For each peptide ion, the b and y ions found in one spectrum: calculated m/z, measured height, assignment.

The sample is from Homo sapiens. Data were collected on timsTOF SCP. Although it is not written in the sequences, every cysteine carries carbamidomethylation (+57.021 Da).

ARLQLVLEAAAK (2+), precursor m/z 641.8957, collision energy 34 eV
360.224 67.9 <y4+>
469.288 83.0 <b4+>
489.267 75.5 <y5+>
602.351 100.0 <y6+>
923.567 87.7 <b8+>
942.562 58.5 <y9+>
994.604 74.5 <b9+>
1065.641 53.8 <b10+>

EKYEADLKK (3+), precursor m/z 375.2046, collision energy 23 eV
275.208 76.3 <y2+>
388.292 49.3 <y3+>
433.735 83.5 <y7++>
489.251 65.1 <b8++>
497.782 67.8 <y8++>
503.319 65.1 <y4+>
574.356 52.6 <y5+>
703.398 100.0 <y6+>
866.462 25.7 <y7+>

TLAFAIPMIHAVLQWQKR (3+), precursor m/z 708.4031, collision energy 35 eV
215.139 50.0 <b2+>
431.272 47.2 <y3+>
433.245 63.3 <b4+>
504.282 46.7 <b5+>
583.333 66.7 <y9++>
583.823 6.1 <b11++>
617.352 10.6 <y4+>
617.366 34.4 <b6+>
705.395 41.7 <y11++>
745.410 37.2 <y5+>
753.922 63.3 <y12++>
753.929 88.3 <b14++>
810.464 65.6 <y13++>
845.982 100.0 <y14++>
846.968 39.5 <b15++>
858.494 41.1 <y6+>
919.517 25.0 <y15++>
955.035 53.3 <y16++>
957.563 36.7 <y7+>
1028.600 12.8 <y8+>
1165.659 23.3 <y9+>
1166.639 41.7 <b11+>